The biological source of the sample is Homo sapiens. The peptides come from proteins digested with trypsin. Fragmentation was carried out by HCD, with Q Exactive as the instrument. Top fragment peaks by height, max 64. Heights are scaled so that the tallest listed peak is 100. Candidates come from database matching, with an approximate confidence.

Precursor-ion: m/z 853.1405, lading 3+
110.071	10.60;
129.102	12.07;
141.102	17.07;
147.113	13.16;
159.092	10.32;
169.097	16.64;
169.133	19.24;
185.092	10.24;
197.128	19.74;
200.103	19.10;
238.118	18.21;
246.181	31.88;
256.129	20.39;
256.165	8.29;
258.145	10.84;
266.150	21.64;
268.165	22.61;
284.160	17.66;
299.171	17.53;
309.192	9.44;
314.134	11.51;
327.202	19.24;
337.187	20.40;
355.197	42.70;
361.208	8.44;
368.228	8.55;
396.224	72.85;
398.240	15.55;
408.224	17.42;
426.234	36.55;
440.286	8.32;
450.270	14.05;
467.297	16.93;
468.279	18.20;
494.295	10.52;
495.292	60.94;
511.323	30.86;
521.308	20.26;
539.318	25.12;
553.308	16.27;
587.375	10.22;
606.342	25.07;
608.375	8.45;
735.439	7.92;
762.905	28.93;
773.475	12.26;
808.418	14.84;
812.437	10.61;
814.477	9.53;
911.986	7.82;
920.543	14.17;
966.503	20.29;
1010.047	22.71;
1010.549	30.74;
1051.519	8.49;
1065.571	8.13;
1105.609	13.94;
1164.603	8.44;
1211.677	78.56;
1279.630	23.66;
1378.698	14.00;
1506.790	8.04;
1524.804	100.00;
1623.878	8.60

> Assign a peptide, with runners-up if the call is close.
APSVALPVAQVPTDPGHFSVLLDVK
Certainty: 99%

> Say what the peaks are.
- y1 +K, 147.11
- y2 +V, 246.18
- y3 +D, 361.21
- y5 +LL, 587.38
- y7 +SV, 773.48
- y8 +F, 920.54
- y11 +PGH, 1211.68
- y11(2+), 606.34
- y14 +PTD, 1524.80
- y14(2+), 762.91
- y15 +V, 1623.88
- y15(2+), 812.44
- y17(2+) +AQ, 911.99
- y19(2+) +PV, 1010.05
- b2 +AP, 169.10
- b3 +S, 256.13
- b4 +V, 355.20
- b5 +A, 426.23
- b6 +L, 539.32
- b8 +PV, 735.44
- y1-H2O, 129.10
- y14-H2O, 1506.79
- b3-H2O, 238.12
- b4-H2O, 337.19
- b5-H2O, 408.22
- b6-H2O, 521.31
- a2, 141.10
- a4, 327.20
- a5, 398.24
- a6, 511.32
- int PV-CO, 169.13
- int PS, 185.09
- int PV, 197.13
- int AQ, 200.10
- int SVA, 258.15
- int PSV-H2O, 266.15
- int PVA, 268.17
- int PSV, 284.16
- int VAQ, 299.17
- int PTD, 314.13
- int PVAQ, 396.22
- int PSVAL, 468.28
- int PVAQV, 495.29
- immonium H, 110.07
- y19(2+) iso1, 1010.55